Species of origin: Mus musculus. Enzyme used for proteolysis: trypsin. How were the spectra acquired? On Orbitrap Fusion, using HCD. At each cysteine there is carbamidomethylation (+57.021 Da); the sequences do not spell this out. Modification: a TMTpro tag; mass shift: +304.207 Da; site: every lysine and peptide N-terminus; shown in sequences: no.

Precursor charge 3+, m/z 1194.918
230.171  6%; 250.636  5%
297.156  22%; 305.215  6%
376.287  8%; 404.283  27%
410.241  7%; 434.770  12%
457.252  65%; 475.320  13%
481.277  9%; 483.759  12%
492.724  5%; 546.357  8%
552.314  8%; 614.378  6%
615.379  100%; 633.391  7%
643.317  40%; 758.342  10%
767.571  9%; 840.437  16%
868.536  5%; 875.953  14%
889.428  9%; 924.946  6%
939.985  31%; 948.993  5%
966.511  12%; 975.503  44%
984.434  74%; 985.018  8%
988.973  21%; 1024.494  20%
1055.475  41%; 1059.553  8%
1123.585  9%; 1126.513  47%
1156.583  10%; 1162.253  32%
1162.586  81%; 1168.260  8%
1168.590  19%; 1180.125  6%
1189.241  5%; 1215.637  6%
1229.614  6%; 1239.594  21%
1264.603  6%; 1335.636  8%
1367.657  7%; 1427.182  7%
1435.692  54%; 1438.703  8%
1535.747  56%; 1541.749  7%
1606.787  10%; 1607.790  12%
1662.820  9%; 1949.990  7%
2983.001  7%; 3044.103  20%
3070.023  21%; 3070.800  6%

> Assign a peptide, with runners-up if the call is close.
VAAS(ph)PRPGAEEQAEAQAPAQLAAPEDADAGGPR - 0.99

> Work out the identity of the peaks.
615.379 (b4-H3PO4); 1162.586 (prec-H3PO4^3+ 13C); 984.434 (y10); 457.252 (y5); 1535.747 (y16); 1435.692 (y29^2+); 1126.513 (y12); 975.503 (b17-H3PO4^2+); 1055.475 (y11); 643.317 (y7); 1162.253 (prec-H3PO4^3+); 939.985 (b16-H3PO4^2+); 404.283 (b1); 297.156 (internal-QAP); 1239.594 (y13); 988.973 (b16^2+); 1024.494 (b17^2+); 840.437 (b14-H3PO4^2+); 875.953 (b15-H3PO4^2+); 475.320 (b2); 1607.790 (y17 13C); 434.770 (b6-H3PO4^2+); 966.511 (b6); 483.759 (b6^2+); 1606.787 (y17); 758.342 (y8); 889.428 (b14^2+); 1123.585 (b20-H3PO4^2+); 481.277 (internal-PAQLA); 376.287 (a1); 552.314 (internal-PAQLAA); 546.357 (b3); 1059.553 (b19-H3PO4^2+); 1438.703 (y15); 1367.657 (y14); 1949.990 (b17-H3PO4); 410.241 (internal-PAQL); 1427.182 (y29-NH3^2+); 924.946 (b15^2+); 305.215 (cleaved tag); 1215.637 (b22-H3PO4^2+); 1180.125 (b21-H3PO4^2+); 868.536 (b6-H3PO4); 1189.241 (prec-NH3^3+); 492.724 (y10^2+)